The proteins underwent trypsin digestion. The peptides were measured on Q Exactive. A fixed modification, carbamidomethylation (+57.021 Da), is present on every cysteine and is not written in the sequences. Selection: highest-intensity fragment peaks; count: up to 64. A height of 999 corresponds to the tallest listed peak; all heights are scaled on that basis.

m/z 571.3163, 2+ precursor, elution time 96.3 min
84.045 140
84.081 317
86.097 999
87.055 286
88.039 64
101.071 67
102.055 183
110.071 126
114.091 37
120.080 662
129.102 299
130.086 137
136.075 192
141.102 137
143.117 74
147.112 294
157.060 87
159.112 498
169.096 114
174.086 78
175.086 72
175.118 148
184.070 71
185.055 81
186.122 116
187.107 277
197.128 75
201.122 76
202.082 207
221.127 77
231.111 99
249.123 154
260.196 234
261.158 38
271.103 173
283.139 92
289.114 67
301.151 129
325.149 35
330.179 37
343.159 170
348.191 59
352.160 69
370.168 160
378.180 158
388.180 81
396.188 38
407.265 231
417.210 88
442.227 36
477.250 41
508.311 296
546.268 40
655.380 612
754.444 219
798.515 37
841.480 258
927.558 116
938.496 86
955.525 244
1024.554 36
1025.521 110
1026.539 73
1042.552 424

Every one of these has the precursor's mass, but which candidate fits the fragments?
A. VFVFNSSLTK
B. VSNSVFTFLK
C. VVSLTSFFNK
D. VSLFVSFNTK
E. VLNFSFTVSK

Option B. Matched b and y ions stand at 2 for A, 12 for B, 3 for C, 5 for D and 2 for E.

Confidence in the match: firm
Peak annotations:
y_1 147.112
y_2 260.196
y_3 407.265
y_4 508.311
y_5 655.380
y_6 754.444
y_7 841.480
y_8 955.525
y_9 1042.552
b_2 187.107
b_3 301.151
b_4 388.180
y_1-H2O 129.102
y_1-NH3 130.086
y_8-NH3 938.496
y_9-H2O 1024.554
y_9-NH3 1025.521
b_2-H2O 169.096
b_3-H2O 283.139
b_4-H2O 370.168
a_2 159.112
internal-SN-CO 174.086
internal-SN-H2O 184.070
internal-SN 202.082
internal-FT-CO 221.127
internal-FT-H2O 231.111
internal-FT 249.123
internal-FL 261.158
internal-SNS-H2O 271.103
internal-SNS 289.114
internal-VFT-H2O 330.179
internal-VFT 348.191
internal-FTF-H2O 378.180
internal-FTF 396.188
Imm-K-NH3 84.081
Imm-L/I 86.097
Imm-N 87.055
Imm-F 120.080